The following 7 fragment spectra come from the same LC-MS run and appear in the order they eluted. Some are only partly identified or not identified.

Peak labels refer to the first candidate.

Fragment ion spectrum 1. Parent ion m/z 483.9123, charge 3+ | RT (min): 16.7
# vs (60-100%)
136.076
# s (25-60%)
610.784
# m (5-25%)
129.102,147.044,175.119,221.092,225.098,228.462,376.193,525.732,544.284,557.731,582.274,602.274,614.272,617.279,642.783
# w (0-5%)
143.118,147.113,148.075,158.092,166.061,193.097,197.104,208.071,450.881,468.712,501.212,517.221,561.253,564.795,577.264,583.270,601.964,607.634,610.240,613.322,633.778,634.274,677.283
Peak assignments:
y1	147.113
y11^2	564.795
y12^2	613.322
b2	225.098
y1-18	129.102
a2	197.104
Possible identities:
* SHPPDKWAQGAGAK, about even, 60%

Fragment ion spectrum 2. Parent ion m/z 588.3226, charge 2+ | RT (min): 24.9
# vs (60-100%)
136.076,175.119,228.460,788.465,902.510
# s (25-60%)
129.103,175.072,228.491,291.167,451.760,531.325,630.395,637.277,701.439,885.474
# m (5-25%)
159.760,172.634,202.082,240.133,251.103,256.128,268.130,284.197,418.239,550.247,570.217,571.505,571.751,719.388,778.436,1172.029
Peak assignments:
y1	175.119
y3	418.239
y4	531.325
y5	630.395
y6	701.439
y7	788.465
y8	902.510
y8^2	451.760
b2	175.072
y8-17	885.474
b3-18	256.128
int NS	202.082
int AVL	284.197
Possible identities:
* SSVNSAVLKDR, almost certain, 99%

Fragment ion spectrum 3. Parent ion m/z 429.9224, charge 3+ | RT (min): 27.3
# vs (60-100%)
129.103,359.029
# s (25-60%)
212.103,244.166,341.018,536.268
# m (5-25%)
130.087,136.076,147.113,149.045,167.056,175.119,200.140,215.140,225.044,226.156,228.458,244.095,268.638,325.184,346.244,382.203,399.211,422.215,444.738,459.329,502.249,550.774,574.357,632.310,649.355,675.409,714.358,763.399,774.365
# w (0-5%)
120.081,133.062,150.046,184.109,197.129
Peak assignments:
y1	147.113
y3	346.244
y4	459.329
y5	574.357
y6	675.409
y1-18	129.103
y1-17	130.087
Possible identities:
* LKELETDIAKK, highly likely, 90%

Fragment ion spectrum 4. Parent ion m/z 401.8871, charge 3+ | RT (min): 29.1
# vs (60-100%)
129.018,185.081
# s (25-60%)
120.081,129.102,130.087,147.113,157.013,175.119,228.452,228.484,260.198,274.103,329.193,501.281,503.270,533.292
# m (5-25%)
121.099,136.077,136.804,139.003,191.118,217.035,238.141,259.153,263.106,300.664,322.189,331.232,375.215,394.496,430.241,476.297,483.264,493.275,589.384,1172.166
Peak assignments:
y1	147.113
y2	260.198
y3	331.232
y5	533.292
y9^2	493.275
b3	375.215
b4	503.270
b5^2	300.664
y1-18	129.102
y1-17	130.087
a2	191.118
int ASD	274.103
F immonium	120.081
Possible identities:
* AFRQPASDALK, almost certain, 99%
Further peaks fit a co-eluting peptide: KPHIIIATPGR, charge 3, m/z 401.58; its peaks: y1 175.119, y3 329.193, y4 430.241, b4 476.297, y5 501.281, b5 589.384

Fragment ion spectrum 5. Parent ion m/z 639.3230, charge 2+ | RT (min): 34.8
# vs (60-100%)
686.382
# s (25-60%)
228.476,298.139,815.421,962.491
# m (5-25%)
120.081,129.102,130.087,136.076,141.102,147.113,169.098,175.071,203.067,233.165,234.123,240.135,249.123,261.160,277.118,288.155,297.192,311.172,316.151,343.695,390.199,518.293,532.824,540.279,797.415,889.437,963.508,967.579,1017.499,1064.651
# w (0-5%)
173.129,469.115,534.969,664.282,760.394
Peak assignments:
y1	147.113
y4	390.199
y5	518.293
y7	686.382
y7^2	343.695
y8	815.421
y9	962.491
b2	203.067
b3	316.151
y1-18	129.102
y1-17	130.087
y8-18	797.415
b3-18	298.139
a2	175.071
a3	288.155
int PA-28	141.102
int PA	169.098
int IF-28	233.165
int FE-28	249.123
int IF	261.160
int FE	277.118
int PAK	297.192
int PAKGGE	540.279
F immonium	120.081
Possible identities:
* DSIFEPAKGGEK, almost certain, 99%

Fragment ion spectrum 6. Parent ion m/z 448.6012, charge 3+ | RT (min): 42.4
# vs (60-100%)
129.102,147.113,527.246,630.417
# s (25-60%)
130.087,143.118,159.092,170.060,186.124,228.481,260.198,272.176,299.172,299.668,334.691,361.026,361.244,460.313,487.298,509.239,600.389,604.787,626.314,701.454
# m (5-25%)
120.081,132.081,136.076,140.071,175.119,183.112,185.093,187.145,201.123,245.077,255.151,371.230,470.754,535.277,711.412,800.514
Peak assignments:
y1	147.113
y2	260.198
y3	361.244
y4	460.313
y6	630.417
y7	701.454
y8	800.514
y1-18	129.102
y1-17	130.087
b5-17	527.246
b6-17	626.314
int GLVT	371.230
Possible identities:
* QTGKEVAGLVTLK, almost certain, 99%

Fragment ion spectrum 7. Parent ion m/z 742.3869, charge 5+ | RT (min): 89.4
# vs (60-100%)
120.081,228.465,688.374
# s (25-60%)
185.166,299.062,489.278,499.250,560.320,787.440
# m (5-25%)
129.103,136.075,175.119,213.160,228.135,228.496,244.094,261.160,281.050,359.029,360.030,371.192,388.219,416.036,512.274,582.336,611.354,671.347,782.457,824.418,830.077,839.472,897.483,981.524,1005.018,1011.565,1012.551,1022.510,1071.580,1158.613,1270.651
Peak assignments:
y5	582.336
y7	782.457
y10	1011.565
y12^2	611.354
y23^2	1270.651
b2	228.135
b6^2	371.192
b15^2	897.483
b17^2	1005.018
y1-18	129.103
y19-18^2	1022.510
F immonium	120.081
Possible identities:
* QVIREDLGKEIHDLFQSFDDTPLGTASLAQVHK, highly likely, 90%

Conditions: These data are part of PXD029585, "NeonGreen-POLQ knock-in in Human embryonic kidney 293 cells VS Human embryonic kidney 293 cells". The sample material stems from Homo sapiens. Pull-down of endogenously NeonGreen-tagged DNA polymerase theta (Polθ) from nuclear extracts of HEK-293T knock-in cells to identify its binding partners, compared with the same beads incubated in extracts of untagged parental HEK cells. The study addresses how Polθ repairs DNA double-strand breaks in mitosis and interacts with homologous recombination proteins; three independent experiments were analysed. Nuclear extracts (5 mg) immunoprecipitated with mNeonGreen-Trap magnetic agarose beads, on-bead trypsin/LysC digestion, C18 StageTip desalting; label-free nanoLC-MS/MS on Orbitrap Exploris 480. Conditions of this sample: strain: HEK-293T; material: nuclear extract; extract: mNeonGreen-Trap immunoprecipitation. Protease used: trypsin. Fragmentation by HCD; spectra measured on Orbitrap Exploris 480.